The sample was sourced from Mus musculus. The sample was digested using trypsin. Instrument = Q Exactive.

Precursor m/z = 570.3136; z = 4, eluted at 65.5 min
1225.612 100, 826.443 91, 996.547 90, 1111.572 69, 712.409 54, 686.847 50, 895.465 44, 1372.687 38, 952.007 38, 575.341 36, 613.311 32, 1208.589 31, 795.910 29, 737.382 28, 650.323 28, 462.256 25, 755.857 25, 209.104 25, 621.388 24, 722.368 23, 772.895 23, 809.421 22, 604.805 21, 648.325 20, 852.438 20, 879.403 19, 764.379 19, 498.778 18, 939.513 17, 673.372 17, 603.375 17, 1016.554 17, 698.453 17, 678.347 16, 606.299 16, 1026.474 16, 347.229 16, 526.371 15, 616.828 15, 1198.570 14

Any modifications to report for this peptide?
No, none.

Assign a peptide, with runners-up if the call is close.
AHGKKVITAFNDGLNHLDSLK
Est. probability: 0.99

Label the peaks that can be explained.
1225.612 y11, 826.443 y7, 996.547 y9, 1111.572 y10, 712.409 y6, 686.847 y12++, 1372.687 y12, 575.341 y5, 613.311 y11++, 1208.589 y11-NH3, 462.256 y4, 209.104 b2, 621.388 b6, 722.368 y13++, 772.895 y14++, 809.421 y7-NH3, 604.805 y11-NH3++, 764.379 y14-NH3++, 498.778 y9++, 939.513 y8, 603.375 b6-H2O, 347.229 y3

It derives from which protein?
Hemoglobin subunit beta-1 (Hbb-b1, P02088), residues 63 to 83; the same sequence is also encoded elsewhere (other genes: 2).

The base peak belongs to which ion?
That's y11 at m/z 1225.612, in other words the last 11 residues (NDGLNHLDSLK), charge 1+.

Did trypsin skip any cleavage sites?
2 altogether: after K4 and K5.